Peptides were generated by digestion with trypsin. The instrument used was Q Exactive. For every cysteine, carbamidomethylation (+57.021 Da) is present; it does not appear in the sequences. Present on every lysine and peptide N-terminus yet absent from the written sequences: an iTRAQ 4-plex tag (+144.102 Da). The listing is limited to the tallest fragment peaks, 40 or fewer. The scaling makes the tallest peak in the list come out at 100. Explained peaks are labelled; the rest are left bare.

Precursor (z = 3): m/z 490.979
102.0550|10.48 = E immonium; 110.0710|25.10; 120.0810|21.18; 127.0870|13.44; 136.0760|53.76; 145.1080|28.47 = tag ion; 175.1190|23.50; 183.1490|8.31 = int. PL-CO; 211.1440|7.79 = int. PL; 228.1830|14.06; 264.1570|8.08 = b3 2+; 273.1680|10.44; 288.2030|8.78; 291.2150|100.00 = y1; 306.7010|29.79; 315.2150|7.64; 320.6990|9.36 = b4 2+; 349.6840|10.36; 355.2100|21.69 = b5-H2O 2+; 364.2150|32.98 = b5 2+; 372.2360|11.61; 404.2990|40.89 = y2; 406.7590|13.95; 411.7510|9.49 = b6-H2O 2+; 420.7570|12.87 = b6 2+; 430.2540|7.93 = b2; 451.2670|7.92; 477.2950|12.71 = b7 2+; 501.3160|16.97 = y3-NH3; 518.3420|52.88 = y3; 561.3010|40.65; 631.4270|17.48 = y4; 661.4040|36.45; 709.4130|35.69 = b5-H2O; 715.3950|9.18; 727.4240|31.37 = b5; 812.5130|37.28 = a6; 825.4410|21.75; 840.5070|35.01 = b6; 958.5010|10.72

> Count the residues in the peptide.
Number of residues: 10.

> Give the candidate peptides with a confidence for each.
REPLSLINLK
Probability correct: 99%
Could also be: n/a

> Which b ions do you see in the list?
b2, b3, b4, b5, b6 and b7.

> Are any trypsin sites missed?
1 found, after R1.

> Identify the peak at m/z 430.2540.
m/z 430.2540, ion b2, the first 2 residues (RE), charge 1+.

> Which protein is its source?
Serine/threonine-protein phosphatase PGAM5, mitochondrial (Pgam5, Q8BX10), residues 64 to 73.